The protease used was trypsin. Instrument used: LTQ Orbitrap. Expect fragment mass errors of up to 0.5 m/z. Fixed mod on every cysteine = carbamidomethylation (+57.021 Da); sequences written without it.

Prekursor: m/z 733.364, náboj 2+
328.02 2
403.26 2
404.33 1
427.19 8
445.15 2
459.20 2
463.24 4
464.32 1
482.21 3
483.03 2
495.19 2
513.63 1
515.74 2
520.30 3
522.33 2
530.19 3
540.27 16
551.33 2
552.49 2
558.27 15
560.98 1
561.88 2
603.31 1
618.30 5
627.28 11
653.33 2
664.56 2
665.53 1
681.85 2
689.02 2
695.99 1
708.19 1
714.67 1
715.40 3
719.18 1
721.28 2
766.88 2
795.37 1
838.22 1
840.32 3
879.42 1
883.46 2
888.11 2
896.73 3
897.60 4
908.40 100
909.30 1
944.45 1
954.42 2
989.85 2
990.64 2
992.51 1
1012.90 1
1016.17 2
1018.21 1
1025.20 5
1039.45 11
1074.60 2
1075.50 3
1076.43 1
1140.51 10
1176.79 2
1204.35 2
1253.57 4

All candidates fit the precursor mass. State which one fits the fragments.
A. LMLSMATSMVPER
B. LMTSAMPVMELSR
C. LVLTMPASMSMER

LVLTMPASMSMER, option C. Count the b and y ions that match: 1 for A, 3 for B and 11 for C.

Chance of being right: 0.99
Ions assigned: {"y4+": 522.33, "y8+": 908.40, "y9+": 1039.45, "y9++": 520.30, "y10+": 1140.51, "y11+": 1253.57, "y11++": 627.28, "b4+": 427.19, "b5+": 558.27, "y11-H2O++": 618.30, "b5-H2O+": 540.27, "y8+ isotope": 909.30}